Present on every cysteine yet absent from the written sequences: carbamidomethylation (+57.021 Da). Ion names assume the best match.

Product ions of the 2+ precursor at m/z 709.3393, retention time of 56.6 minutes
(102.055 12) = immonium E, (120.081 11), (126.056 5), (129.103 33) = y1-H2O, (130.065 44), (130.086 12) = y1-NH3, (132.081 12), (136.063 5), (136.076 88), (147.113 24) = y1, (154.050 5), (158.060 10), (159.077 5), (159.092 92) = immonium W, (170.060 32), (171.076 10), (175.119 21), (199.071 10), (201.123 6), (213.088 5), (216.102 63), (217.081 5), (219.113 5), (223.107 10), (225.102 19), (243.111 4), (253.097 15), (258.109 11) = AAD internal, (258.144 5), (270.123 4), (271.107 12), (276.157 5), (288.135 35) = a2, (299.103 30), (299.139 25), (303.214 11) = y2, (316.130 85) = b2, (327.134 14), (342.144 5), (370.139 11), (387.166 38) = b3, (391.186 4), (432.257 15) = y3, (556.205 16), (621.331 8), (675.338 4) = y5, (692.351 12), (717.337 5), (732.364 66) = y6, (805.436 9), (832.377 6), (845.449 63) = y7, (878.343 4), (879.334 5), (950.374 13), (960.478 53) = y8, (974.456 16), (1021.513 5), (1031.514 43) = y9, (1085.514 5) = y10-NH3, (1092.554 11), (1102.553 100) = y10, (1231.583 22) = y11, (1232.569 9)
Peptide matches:
  WEAADLGNEERK	99%
Precursor mass error: +0.5 ppm
Intensity explained: 54%
Bond coverage: 10 of 11
Protein's organism: Homo sapiens
Measured neutral mass: 1416.664 Da

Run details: This sample is of Homo sapiens origin. Recorded for this sample: material: cell line; strain: OVCAR3. MS2 fragmentation method: HCD.